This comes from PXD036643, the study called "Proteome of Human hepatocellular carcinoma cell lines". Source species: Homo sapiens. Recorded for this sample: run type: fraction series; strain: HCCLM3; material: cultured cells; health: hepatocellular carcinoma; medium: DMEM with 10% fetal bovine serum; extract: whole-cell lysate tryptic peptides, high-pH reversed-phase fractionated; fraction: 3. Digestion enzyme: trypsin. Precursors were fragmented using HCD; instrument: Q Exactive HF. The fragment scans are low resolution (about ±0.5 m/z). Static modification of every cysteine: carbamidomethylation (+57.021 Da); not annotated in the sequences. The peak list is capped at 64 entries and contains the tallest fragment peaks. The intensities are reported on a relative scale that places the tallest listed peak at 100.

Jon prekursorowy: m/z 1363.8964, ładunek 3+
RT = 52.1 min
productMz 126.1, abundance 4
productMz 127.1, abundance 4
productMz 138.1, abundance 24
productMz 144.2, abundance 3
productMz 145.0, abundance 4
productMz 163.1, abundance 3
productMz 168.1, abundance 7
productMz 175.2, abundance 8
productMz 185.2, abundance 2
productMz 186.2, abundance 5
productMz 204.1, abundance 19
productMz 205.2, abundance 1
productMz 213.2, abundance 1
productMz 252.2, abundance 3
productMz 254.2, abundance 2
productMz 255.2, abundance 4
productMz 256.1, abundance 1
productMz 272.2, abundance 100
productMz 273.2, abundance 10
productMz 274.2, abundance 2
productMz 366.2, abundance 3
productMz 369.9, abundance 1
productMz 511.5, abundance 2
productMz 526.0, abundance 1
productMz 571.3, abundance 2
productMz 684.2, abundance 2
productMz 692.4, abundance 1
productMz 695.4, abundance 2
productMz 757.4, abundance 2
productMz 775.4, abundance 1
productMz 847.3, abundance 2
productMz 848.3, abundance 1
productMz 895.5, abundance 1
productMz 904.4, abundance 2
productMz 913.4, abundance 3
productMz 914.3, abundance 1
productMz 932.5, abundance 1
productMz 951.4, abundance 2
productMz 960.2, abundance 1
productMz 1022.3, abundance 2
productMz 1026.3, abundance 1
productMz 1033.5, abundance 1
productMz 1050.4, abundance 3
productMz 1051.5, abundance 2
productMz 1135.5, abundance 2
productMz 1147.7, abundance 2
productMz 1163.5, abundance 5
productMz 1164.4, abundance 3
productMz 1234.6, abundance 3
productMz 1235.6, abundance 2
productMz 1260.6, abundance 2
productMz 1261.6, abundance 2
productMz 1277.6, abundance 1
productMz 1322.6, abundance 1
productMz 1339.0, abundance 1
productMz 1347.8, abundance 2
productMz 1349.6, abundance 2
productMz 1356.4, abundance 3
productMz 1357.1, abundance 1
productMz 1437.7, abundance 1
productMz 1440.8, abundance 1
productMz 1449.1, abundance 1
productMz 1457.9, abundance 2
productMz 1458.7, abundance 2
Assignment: M(+15.99)SVLGEYERHCDSINSDFGSESGGCGDSSPGPSASQGPR (60%)
Neutral mass: 4088.667 Da
Marked peaks: y1 at 175.2 | y2 at 272.2 | y2-H2O at 254.2 | y2-NH3 at 255.2